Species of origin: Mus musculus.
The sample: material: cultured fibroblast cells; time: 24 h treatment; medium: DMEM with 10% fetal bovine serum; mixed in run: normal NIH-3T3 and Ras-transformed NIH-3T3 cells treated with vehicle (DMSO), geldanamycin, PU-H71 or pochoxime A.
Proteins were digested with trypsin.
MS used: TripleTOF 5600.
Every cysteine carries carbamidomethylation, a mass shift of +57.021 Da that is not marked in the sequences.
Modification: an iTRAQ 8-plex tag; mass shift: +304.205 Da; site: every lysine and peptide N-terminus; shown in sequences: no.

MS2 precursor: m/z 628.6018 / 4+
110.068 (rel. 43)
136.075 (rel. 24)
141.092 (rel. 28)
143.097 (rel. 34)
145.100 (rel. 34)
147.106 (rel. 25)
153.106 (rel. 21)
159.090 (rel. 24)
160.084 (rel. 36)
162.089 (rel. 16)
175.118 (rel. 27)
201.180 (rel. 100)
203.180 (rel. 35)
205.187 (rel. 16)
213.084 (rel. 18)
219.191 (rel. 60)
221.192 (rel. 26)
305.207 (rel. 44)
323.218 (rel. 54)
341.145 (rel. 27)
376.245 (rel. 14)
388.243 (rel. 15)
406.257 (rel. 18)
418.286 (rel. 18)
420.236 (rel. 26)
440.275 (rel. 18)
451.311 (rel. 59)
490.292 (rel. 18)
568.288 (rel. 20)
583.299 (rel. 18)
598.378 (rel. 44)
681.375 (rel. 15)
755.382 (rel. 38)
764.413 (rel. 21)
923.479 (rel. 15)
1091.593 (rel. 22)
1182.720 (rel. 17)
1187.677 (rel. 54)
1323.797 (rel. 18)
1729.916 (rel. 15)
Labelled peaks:
mz,ion
451.31,y1 +K
598.38,y2 +F
406.26,b1 +T
755.38,b4 +SFD
1187.68,b5 +K
764.41,b8(2+) +PDQ
1729.92,b10 +MA
341.15,int. PDQ
305.21,intact tag
Putative IDs:
  TSFDKPDQMAALFK - 99%
Chemical formula: C93[13C]21H183N26[15N]3O31S | Theoretical neutral mass: 2510.3971 Da | Precursor error: -7.6 ppm | Bond coverage: 7 of 13 | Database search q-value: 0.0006 | Neutral mass: 2510.378 Da